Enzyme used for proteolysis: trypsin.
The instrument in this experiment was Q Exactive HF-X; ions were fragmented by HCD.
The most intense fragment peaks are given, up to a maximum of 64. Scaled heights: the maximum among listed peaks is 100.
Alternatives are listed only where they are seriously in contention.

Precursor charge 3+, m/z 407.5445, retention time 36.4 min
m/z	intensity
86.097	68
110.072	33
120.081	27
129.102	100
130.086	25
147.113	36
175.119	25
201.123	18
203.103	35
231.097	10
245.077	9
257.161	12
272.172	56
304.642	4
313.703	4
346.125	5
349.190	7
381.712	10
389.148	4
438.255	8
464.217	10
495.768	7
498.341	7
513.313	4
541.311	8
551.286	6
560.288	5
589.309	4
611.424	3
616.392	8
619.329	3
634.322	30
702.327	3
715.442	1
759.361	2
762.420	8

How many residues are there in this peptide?
11 residues long.

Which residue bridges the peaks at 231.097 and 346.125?
That is a gap of 115.028, so it matches aspartate (D) (residue mass 115.027).

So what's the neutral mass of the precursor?
Taking the proton mass 1.00728 off the m/z and then multiplying by 3 gives 1219.612 Da.

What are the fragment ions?
147.113 (y1 +K) | 349.190 (y3 +CV) | 464.217 (y4 +D) | 634.322 (y6 +GI) | 762.420 (y7 +K) | 381.712 (y7^2+) | 438.255 (y8^2+ +L) | 495.768 (y9^2+ +D) | 560.288 (y10^2+ +E) | 231.097 (b2 +TE) | 346.125 (b3 +D) | 129.102 (y1-18) | 130.086 (y1-17) | 551.286 (y10-18^2+) | 203.103 (a2) | 245.077 (internal-ED) | 389.148 (internal-GIDC) | 86.097 (immonium L/I)

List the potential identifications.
{"TEDLKGIDCVK": "near certain, 99%"}

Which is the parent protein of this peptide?
Zinc finger RNA-binding protein (Zfr, O88532), residues 517 to 527.

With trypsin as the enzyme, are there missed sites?
missed=1; after K5.

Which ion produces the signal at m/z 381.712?
That peak, m/z 381.712, is y7^2+: the last 7 residues (KGIDCVK), charge 2+.